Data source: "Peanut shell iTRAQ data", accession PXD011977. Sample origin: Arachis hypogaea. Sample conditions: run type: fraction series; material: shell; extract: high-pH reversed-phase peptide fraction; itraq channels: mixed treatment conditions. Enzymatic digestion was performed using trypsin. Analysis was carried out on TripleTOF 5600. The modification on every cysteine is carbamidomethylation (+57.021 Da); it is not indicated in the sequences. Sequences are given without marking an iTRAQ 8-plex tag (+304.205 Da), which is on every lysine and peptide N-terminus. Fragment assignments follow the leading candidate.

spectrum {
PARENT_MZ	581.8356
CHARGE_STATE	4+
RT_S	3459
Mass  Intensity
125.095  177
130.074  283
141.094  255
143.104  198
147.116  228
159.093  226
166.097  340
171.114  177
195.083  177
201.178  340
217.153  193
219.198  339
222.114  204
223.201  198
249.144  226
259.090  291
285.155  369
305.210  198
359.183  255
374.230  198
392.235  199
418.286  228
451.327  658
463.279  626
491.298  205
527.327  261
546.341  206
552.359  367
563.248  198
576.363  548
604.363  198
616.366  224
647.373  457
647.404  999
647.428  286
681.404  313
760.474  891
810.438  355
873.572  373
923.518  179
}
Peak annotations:
* 451.327 = y1
* 552.359 = y2
* 681.404 = y3
* 810.438 = y4
* 923.518 = y5
* 392.235 = b1
* 463.279 = b2
* 576.363 = b3
* 647.404 = b4
* 760.474 = b5
* 873.572 = b6
* 259.090 = internal EE
* 285.155 = internal NLG
* 305.210 = whole tag
Assignment: SALAILMNLGLIEETK
Confidence in the match: firm
Close rivals: none
Chemical formula: C90[13C]14H182N24[15N]2O30S | Calculated mass: 2323.3646 Da | Explained intensity: 50% | Measured neutral mass: 2323.313 Da